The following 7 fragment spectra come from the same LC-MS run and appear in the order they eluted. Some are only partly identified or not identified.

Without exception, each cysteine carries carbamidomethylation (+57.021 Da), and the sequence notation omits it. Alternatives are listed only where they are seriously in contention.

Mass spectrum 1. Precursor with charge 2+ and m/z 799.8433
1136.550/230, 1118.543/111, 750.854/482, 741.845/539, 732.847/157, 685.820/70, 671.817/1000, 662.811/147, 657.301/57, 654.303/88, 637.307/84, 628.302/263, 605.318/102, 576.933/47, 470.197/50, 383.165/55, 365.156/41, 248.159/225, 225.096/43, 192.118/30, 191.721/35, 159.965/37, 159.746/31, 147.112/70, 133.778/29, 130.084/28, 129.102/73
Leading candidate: ASSHSS[Phospho]QTQGGGSVTK, uncertain, 55% or ASSHSSQT[Phospho]QGGGSVTK, outside chance, 25% or other, outside chance, 20%
The doubt is over which residue is modified.
Ions assigned under the best match:
1136.550/230 [unknown], 1118.543/111 [y12-H3PO4], 750.854/482 [prec-H3PO4²⁺], 741.845/539 [unknown], 732.847/157 [unknown], 685.820/70 [unknown], 671.817/1000 [y14-H3PO4²⁺], 662.811/147 [unknown], 657.301/57 [unknown], 654.303/88 [unknown], 637.307/84 [unknown], 628.302/263 [y13-H3PO4²⁺], 605.318/102 [y7], 576.933/47 [unknown], 470.197/50 [b5], 383.165/55 [b4], 365.156/41 [b4-H2O], 248.159/225 [y2], 225.096/43 [SH internal], 192.118/30 [unknown], 191.721/35 [unknown], 159.965/37 [unknown], 159.746/31 [unknown], 147.112/70 [y1], 133.778/29 [unknown], 130.084/28 [y1-NH3], 129.102/73 [y1-H2O]

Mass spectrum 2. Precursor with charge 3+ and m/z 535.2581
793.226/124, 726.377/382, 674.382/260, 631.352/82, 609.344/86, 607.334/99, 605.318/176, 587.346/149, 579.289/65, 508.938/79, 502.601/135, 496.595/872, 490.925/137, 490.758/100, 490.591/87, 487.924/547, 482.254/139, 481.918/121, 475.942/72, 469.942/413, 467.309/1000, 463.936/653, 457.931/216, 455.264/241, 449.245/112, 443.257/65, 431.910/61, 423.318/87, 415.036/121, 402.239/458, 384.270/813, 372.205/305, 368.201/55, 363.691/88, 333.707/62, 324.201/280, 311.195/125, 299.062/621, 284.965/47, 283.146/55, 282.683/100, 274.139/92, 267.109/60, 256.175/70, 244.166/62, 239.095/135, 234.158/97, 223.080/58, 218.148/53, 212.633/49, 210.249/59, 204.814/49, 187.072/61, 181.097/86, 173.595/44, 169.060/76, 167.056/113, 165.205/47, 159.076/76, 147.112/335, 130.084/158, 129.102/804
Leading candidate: VRKT[Phospho]PTS[Phospho]SGKPSAK, probable, 85% or VRKT[Phospho]PT[Phospho]SSGKPSAK, outside chance, 10%
The doubt is over which residue is modified.
Mods: phosphorylation on T4 and phosphorylation on S7
Calculated monoisotopic mass: 1602.7532 Da
Ions assigned under the best match:
793.226/124 [unknown], 726.377/382 [unknown], 674.382/260 [y7], 631.352/82 [unknown], 609.344/86 [unknown], 607.334/99 [unknown], 605.318/176 [unknown], 587.346/149 [y6], 579.289/65 [unknown], 508.938/79 [unknown], 502.601/135 [prec-H3PO4³⁺], 496.595/872 [unknown], 490.925/137 [unknown], 490.758/100 [unknown], 490.591/87 [unknown], 487.924/547 [unknown], 482.254/139 [unknown], 481.918/121 [unknown], 475.942/72 [unknown], 469.942/413 [unknown], 467.309/1000 [b4-H3PO4], 463.936/653 [unknown], 457.931/216 [unknown], 455.264/241 [unknown], 449.245/112 [unknown], 443.257/65 [unknown], 431.910/61 [unknown], 423.318/87 [unknown], 415.036/121 [unknown], 402.239/458 [y4], 384.270/813 [b3], 372.205/305 [y8-H3PO4²⁺], 368.201/55 [unknown], 363.691/88 [unknown], 333.707/62 [unknown], 324.201/280 [unknown], 311.195/125 [unknown], 299.062/621 [unknown], 284.965/47 [unknown], 283.146/55 [b4²⁺], 282.683/100 [b5-H3PO4²⁺], 274.139/92 [b4-H2O²⁺], 267.109/60 [unknown], 256.175/70 [b2], 244.166/62 [unknown], 239.095/135 [unknown], 234.158/97 [b4-H3PO4²⁺], 223.080/58 [unknown], 218.148/53 [y2], 212.633/49 [unknown], 210.249/59 [unknown], 204.814/49 [unknown], 187.072/61 [unknown], 181.097/86 [unknown], 173.595/44 [unknown], 169.060/76 [unknown], 167.056/113 [unknown], 165.205/47 [unknown], 159.076/76 [unknown], 147.112/335 [y1], 130.084/158 [y1-NH3], 129.102/804 [y1-H2O]

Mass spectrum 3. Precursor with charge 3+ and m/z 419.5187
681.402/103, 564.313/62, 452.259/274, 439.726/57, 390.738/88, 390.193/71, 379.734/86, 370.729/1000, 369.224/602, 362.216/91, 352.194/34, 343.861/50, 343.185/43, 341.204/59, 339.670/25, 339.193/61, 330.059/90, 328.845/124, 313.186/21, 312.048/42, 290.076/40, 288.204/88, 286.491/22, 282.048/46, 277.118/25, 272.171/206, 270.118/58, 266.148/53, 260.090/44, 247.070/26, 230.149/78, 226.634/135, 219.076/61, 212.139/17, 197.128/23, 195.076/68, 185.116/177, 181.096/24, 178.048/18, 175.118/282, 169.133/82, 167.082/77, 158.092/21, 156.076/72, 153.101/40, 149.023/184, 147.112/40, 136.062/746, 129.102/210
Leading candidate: NS[Phospho]PVTKT[Phospho]PPR, secure, 98%
Mods: phosphorylation on S2 and phosphorylation on T7
Calculated monoisotopic mass: 1255.5363 Da
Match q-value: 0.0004
Ions assigned:
681.402/103 [y6-H3PO4], 564.313/62 [unknown], 452.259/274 [y4-H3PO4], 439.726/57 [y7²⁺], 390.738/88 [y7-H3PO4²⁺], 390.193/71 [y6²⁺], 379.734/86 [unknown], 370.729/1000 [unknown], 369.224/602 [y3], 362.216/91 [unknown], 352.194/34 [y3-NH3], 343.861/50 [unknown], 343.185/43 [unknown], 341.204/59 [y6-H3PO4²⁺], 339.670/25 [y5²⁺], 339.193/61 [unknown], 330.059/90 [unknown], 328.845/124 [unknown], 313.186/21 [unknown], 312.048/42 [unknown], 290.076/40 [unknown], 288.204/88 [unknown], 286.491/22 [unknown], 282.048/46 [b2], 277.118/25 [unknown], 272.171/206 [y2], 270.118/58 [unknown], 266.148/53 [unknown], 260.090/44 [unknown], 247.070/26 [unknown], 230.149/78 [unknown], 226.634/135 [y4-H3PO4²⁺], 219.076/61 [unknown], 212.139/17 [unknown], 197.128/23 [unknown], 195.076/68 [unknown], 185.116/177 [y3²⁺], 181.096/24 [unknown], 178.048/18 [unknown], 175.118/282 [y1], 169.133/82 [unknown], 167.082/77 [unknown], 158.092/21 [y1-NH3], 156.076/72 [unknown], 153.101/40 [unknown], 149.023/184 [unknown], 147.112/40 [unknown], 136.062/746 [unknown], 129.102/210 [unknown]

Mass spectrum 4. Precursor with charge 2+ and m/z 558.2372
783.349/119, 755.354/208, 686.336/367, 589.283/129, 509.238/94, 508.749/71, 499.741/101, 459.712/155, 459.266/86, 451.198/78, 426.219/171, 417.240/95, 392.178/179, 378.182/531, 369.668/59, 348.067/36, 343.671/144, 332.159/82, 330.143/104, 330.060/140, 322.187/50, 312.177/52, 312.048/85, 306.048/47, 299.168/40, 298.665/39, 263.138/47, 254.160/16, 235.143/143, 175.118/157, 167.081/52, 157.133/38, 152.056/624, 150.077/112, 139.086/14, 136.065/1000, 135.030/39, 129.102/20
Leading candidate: VYS[Phospho]PYNHR, secure, 99%
Mods: phosphorylation on S3
Calculated monoisotopic mass: 1114.4597 Da
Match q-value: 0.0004
Ions assigned:
783.349/119 [unknown], 755.354/208 [y6-H3PO4], 686.336/367 [y5], 589.283/129 [y4], 509.238/94 [unknown], 508.749/71 [unknown], 499.741/101 [unknown], 459.712/155 [y7-H3PO4²⁺], 459.266/86 [unknown], 451.198/78 [unknown], 426.219/171 [y3], 417.240/95 [unknown], 392.178/179 [unknown], 378.182/531 [y6-H3PO4²⁺], 369.668/59 [unknown], 348.067/36 [unknown], 343.671/144 [y5²⁺], 332.159/82 [b3-H3PO4], 330.143/104 [unknown], 330.060/140 [unknown], 322.187/50 [unknown], 312.177/52 [y2], 312.048/85 [unknown], 306.048/47 [unknown], 299.168/40 [unknown], 298.665/39 [unknown], 263.138/47 [b2], 254.160/16 [unknown], 235.143/143 [a2], 175.118/157 [y1], 167.081/52 [unknown], 157.133/38 [unknown], 152.056/624 [unknown], 150.077/112 [unknown], 139.086/14 [unknown], 136.065/1000 [unknown], 135.030/39 [unknown], 129.102/20 [unknown]

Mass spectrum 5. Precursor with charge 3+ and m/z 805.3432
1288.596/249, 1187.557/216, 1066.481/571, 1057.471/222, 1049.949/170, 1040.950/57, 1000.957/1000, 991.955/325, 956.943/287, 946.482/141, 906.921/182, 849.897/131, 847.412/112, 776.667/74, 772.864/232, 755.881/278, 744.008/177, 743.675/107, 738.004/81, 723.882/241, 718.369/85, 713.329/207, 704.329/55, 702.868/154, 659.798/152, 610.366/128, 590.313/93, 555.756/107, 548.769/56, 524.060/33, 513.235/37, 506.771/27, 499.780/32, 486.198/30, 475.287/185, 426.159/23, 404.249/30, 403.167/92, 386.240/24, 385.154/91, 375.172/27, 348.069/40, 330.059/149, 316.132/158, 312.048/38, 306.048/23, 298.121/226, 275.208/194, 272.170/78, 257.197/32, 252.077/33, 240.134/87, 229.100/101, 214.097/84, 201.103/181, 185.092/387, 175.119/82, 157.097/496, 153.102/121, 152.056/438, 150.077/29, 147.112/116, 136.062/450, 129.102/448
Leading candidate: SPMSTNSSVHTGS[Phospho]DVEQDAEKK, probable, 90% or SPMSTNSSVHT[Phospho]GSDVEQDAEKK, outside chance, 5%
The doubt is over which residue is modified.
Mods: phosphorylation on S13
Calculated monoisotopic mass: 2413.0105 Da
Ions assigned under the best match:
1288.596/249 [y12-H3PO4], 1187.557/216 [y11-H3PO4], 1066.481/571 [y20-H3PO4²⁺], 1057.471/222 [unknown], 1049.949/170 [y19²⁺], 1040.950/57 [y19-H2O²⁺], 1000.957/1000 [y19-H3PO4²⁺], 991.955/325 [unknown], 956.943/287 [unknown], 946.482/141 [y8], 906.921/182 [y17-H3PO4²⁺], 849.897/131 [y16-H3PO4²⁺], 847.412/112 [y7], 776.667/74 [unknown], 772.864/232 [unknown], 755.881/278 [unknown], 744.008/177 [unknown], 743.675/107 [unknown], 738.004/81 [unknown], 723.882/241 [unknown], 718.369/85 [y6], 713.329/207 [y13-H3PO4²⁺], 704.329/55 [unknown], 702.868/154 [unknown], 659.798/152 [unknown], 610.366/128 [unknown], 590.313/93 [y5], 555.756/107 [unknown], 548.769/56 [unknown], 524.060/33 [unknown], 513.235/37 [unknown], 506.771/27 [unknown], 499.780/32 [unknown], 486.198/30 [b5-H2O], 475.287/185 [y4], 426.159/23 [unknown], 404.249/30 [y3], 403.167/92 [b4], 386.240/24 [y3-H2O], 385.154/91 [b4-H2O], 375.172/27 [a4], 348.069/40 [unknown], 330.059/149 [unknown], 316.132/158 [b3], 312.048/38 [unknown], 306.048/23 [unknown], 298.121/226 [b3-H2O], 275.208/194 [y2], 272.170/78 [unknown], 257.197/32 [y2-H2O], 252.077/33 [unknown], 240.134/87 [unknown], 229.100/101 [PM internal], 214.097/84 [unknown], 201.103/181 [unknown], 185.092/387 [b2], 175.119/82 [unknown], 157.097/496 [a2], 153.102/121 [unknown], 152.056/438 [unknown], 150.077/29 [unknown], 147.112/116 [y1], 136.062/450 [unknown], 129.102/448 [y1-H2O]

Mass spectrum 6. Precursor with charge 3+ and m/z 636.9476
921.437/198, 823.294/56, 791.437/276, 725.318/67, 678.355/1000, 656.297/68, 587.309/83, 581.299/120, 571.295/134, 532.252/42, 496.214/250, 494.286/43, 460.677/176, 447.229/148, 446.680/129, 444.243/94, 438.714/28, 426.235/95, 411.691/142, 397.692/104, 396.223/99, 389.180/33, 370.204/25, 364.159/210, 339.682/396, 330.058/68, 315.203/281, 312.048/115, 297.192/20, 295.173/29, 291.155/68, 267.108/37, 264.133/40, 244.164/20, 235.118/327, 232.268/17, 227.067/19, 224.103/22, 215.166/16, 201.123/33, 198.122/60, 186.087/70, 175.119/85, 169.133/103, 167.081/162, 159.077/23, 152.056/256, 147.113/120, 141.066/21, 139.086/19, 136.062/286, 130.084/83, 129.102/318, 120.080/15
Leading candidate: KHLEDT[Phospho]AY[Phospho]LVEKM[Oxidation]R, uncertain, 60% or other, uncertain, 40%
Ions assigned:
921.437/198 [unknown], 823.294/56 [unknown], 791.437/276 [y6], 725.318/67 [unknown], 678.355/1000 [y5], 656.297/68 [unknown], 587.309/83 [unknown], 581.299/120 [unknown], 571.295/134 [unknown], 532.252/42 [unknown], 496.214/250 [unknown], 494.286/43 [unknown], 460.677/176 [unknown], 447.229/148 [unknown], 446.680/129 [unknown], 444.243/94 [unknown], 438.714/28 [unknown], 426.235/95 [unknown], 411.691/142 [unknown], 397.692/104 [unknown], 396.223/99 [y6²⁺], 389.180/33 [unknown], 370.204/25 [unknown], 364.159/210 [unknown], 339.682/396 [y5²⁺], 330.058/68 [unknown], 315.203/281 [unknown], 312.048/115 [unknown], 297.192/20 [unknown], 295.173/29 [unknown], 291.155/68 [unknown], 267.108/37 [unknown], 264.133/40 [unknown], 244.164/20 [unknown], 235.118/327 [unknown], 232.268/17 [unknown], 227.067/19 [unknown], 224.103/22 [unknown], 215.166/16 [unknown], 201.123/33 [unknown], 198.122/60 [unknown], 186.087/70 [unknown], 175.119/85 [y1], 169.133/103 [unknown], 167.081/162 [unknown], 159.077/23 [unknown], 152.056/256 [unknown], 147.113/120 [unknown], 141.066/21 [unknown], 139.086/19 [unknown], 136.062/286 [unknown], 130.084/83 [unknown], 129.102/318 [unknown], 120.080/15 [unknown]

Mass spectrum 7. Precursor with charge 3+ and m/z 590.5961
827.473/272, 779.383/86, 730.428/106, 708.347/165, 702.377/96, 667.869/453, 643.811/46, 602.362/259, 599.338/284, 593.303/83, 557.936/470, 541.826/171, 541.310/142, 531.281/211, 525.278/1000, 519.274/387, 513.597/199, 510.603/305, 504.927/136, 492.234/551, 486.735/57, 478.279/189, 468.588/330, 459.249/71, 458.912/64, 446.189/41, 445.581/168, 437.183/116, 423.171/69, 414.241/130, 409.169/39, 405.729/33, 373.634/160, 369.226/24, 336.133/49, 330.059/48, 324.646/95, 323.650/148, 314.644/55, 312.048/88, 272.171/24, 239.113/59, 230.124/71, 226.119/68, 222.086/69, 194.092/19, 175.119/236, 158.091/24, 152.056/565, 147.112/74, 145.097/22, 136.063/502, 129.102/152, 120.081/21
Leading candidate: S[Phospho]TS[Phospho]HDRVPQSVQIR, favoured, 70% or ST[Phospho]S[Phospho]HDRVPQSVQIR, outside chance, 15% or S[Phospho]T[Phospho]SHDRVPQSVQIR, outside chance, 10%
The doubt is over which residue is modified.
Ions assigned under the best match:
827.473/272 [y7], 779.383/86 [unknown], 730.428/106 [y6], 708.347/165 [unknown], 702.377/96 [y12-H3PO4²⁺], 667.869/453 [y11²⁺], 643.811/46 [unknown], 602.362/259 [y5], 599.338/284 [y10²⁺], 593.303/83 [unknown], 557.936/470 [prec-H3PO4³⁺], 541.826/171 [y9²⁺], 541.310/142 [unknown], 531.281/211 [unknown], 525.278/1000 [unknown], 519.274/387 [unknown], 513.597/199 [unknown], 510.603/305 [unknown], 504.927/136 [unknown], 492.234/551 [unknown], 486.735/57 [unknown], 478.279/189 [unknown], 468.588/330 [unknown], 459.249/71 [unknown], 458.912/64 [unknown], 446.189/41 [unknown], 445.581/168 [y11³⁺], 437.183/116 [unknown], 423.171/69 [b7-H3PO4²⁺], 414.241/130 [y7²⁺], 409.169/39 [unknown], 405.729/33 [y7-NH3²⁺], 373.634/160 [b6-H3PO4²⁺], 369.226/24 [unknown], 336.133/49 [unknown], 330.059/48 [unknown], 324.646/95 [unknown], 323.650/148 [unknown], 314.644/55 [unknown], 312.048/88 [unknown], 272.171/24 [unknown], 239.113/59 [unknown], 230.124/71 [unknown], 226.119/68 [unknown], 222.086/69 [unknown], 194.092/19 [unknown], 175.119/236 [y1], 158.091/24 [y1-NH3], 152.056/565 [unknown], 147.112/74 [unknown], 145.097/22 [unknown], 136.063/502 [unknown], 129.102/152 [unknown], 120.081/21 [unknown]

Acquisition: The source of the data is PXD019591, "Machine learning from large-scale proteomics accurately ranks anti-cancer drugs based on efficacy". Sample source (organism): Homo sapiens. Proteomic and phosphoproteomic profiling of a panel of AML, esophageal and hepatocellular carcinoma cell lines, each grown in three independent cultures, to train a machine learning model that ranks anti-cancer drugs by efficacy. Runs are basal profiles without drug treatment. Urea lysis, trypsin digestion, Oasis HLB desalting, TiO2 phosphopeptide enrichment; LC-MS/MS on Dionex UltiMate 3000 with Q Exactive Plus, 60 min gradient, data-dependent HCD acquisition. The sample was digested using trypsin. Instrument of acquisition: Q Exactive Plus.